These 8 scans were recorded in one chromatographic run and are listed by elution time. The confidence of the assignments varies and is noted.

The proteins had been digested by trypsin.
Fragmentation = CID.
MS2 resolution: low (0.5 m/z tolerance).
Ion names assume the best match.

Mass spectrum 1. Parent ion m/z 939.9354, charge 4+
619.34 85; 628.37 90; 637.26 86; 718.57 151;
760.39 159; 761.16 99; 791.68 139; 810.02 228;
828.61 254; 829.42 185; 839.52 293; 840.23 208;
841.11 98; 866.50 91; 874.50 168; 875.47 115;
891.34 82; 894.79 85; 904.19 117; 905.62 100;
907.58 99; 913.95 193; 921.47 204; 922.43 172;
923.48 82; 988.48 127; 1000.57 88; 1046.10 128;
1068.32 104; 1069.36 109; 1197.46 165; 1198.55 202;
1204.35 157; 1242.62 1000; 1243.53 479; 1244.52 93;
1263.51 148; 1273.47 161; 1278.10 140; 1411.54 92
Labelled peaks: 1242.62 is y22^2 | 1278.10 is y23^2 | 1000.57 is b9 | 1273.47 is b12 | 637.26 is b12^2
First choice: TQEKPEGTETTAPTTN(+0.98)GSLGDPSKEVEYVC(+57.02)ELC(+57.02)K, outside chance

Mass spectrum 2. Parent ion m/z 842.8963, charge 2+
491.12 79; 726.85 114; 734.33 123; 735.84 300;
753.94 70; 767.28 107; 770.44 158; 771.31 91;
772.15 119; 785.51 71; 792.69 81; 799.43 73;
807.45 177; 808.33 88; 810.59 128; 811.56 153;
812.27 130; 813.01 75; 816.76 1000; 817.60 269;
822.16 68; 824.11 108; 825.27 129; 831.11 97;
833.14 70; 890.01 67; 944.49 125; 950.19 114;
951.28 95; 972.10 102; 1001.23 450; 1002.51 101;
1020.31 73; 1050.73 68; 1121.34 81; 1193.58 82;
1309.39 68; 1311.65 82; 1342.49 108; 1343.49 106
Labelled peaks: 491.12 is y5 | 767.28 is y7 | 1342.49 is y12 | 735.84 is y13^2 | 785.51 is y14^2 | 1193.58 is b10 | 1343.49 is y12 isotope
First choice: NVQAEEM(+15.99)VEFSSGLK with an M+1 precursor, uncertain

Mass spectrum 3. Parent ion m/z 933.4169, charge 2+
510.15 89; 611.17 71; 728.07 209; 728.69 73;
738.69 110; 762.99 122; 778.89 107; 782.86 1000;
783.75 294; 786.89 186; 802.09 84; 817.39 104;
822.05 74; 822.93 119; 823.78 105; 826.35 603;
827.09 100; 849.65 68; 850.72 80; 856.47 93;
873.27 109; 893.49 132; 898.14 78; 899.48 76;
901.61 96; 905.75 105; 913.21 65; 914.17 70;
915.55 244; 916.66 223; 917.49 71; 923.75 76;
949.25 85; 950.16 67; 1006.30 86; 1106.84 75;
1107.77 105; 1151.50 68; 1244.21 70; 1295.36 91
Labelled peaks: 510.15 is y4 | 611.17 is y5 | 873.27 is y7 | 1295.36 is y11 | 782.86 is y14^2 | 826.35 is y15^2 | 817.39 is y15-18^2
First choice: TLSPGDSFSTFDTPYCK, probable

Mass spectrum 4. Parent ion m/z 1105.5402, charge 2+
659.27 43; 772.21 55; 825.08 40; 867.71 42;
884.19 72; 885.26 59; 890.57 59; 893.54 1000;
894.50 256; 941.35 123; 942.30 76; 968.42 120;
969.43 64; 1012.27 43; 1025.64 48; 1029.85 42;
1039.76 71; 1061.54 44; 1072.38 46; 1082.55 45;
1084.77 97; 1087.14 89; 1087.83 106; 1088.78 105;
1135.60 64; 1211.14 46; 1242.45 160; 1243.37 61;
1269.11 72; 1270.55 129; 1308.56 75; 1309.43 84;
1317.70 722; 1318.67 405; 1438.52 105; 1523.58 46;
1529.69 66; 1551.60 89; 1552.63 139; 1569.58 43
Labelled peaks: 659.27 is y5 | 772.21 is y6 | 968.42 is y8 | 941.35 is b7 | 1012.27 is b8 | 1242.45 is b10 | 1438.52 is b12 | 1551.60 is b13 | 893.54 is b15^2 | 1529.69 is y13-18 | 942.30 is b7 isotope | 969.43 is y8 isotope | 1243.37 is b10 isotope
First choice: RLETYYN(+0.98)ATEPVISFYDK, uncertain

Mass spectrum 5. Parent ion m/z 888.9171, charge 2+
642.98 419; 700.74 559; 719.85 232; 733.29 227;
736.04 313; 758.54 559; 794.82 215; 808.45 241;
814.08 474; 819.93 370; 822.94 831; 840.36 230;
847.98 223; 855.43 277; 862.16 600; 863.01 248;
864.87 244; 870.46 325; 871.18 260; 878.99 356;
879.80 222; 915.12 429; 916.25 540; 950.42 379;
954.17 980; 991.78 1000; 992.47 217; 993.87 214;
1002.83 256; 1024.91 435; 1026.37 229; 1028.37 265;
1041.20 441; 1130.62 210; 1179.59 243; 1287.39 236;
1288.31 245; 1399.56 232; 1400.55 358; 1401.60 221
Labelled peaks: 733.29 is y6 | 1028.37 is y9 | 1399.56 is y13 | 736.04 is y14^2 | 1287.39 is b13 | 1400.55 is b14 | 758.54 is b15^2 | 822.94 is b16^2 | 1026.37 is b11-17 | 700.74 is y13^2 or b14^2 | 1401.60 is b14 isotope
First choice: SM(+15.99)AASGNLGHTPFLDEL with an M+1 precursor, probable

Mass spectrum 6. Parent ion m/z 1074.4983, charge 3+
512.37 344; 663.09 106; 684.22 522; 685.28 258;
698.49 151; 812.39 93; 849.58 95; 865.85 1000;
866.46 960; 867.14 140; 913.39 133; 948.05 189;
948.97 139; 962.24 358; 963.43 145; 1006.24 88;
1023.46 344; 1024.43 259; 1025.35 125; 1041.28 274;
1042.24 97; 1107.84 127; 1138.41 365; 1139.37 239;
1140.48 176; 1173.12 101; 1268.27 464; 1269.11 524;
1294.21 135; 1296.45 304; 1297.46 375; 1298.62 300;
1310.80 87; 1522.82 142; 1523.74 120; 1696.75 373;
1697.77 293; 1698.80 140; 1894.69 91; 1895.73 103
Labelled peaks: 685.28 is y6 | 1024.43 is y9 | 962.24 is y16^2 | 698.49 is b15^2 | 1696.75 is b17 | 913.39 is b18^2 | 1269.11 is b24^2 | 1697.77 is b17 isotope
First choice: ALGALVDNCAPGLCPDWEAWDPNQPVENAR, probable

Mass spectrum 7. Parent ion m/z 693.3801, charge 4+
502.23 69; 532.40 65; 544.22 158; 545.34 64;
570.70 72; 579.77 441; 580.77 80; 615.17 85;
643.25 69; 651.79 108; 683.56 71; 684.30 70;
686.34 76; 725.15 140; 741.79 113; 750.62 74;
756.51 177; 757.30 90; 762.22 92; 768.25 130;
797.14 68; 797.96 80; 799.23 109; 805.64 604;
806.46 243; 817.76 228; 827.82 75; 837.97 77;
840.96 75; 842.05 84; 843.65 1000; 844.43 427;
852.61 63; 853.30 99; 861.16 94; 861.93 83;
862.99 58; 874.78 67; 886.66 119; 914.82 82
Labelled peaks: 502.23 is y4 | 615.17 is y5 | 686.34 is y6 | 886.66 is y24^3
First choice: LPMDLLVLEDEKHHGAQSAALQKVK, uncertain

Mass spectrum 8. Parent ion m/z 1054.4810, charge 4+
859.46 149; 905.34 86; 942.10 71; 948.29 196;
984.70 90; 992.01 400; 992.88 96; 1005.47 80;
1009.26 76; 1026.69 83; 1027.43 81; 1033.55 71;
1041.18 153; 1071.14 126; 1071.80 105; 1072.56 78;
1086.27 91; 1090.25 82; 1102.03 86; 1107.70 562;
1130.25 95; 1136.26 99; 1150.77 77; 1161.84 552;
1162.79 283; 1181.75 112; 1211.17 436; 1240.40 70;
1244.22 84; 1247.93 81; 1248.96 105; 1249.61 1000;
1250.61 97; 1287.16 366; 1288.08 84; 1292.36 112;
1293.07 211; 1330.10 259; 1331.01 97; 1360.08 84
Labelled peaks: 1071.14 is y18^2 | 1292.36 is y22^2 | 1161.84 is y29^3
First choice: LN(+0.98)EIDFYEAFMEEPMTIPDKPNSEEEIVSFVEEHR, outside chance or LNEIDFYEAFMEEPMTIPDKPNSEEEIVSFVEEHR with an M+1 precursor, outside chance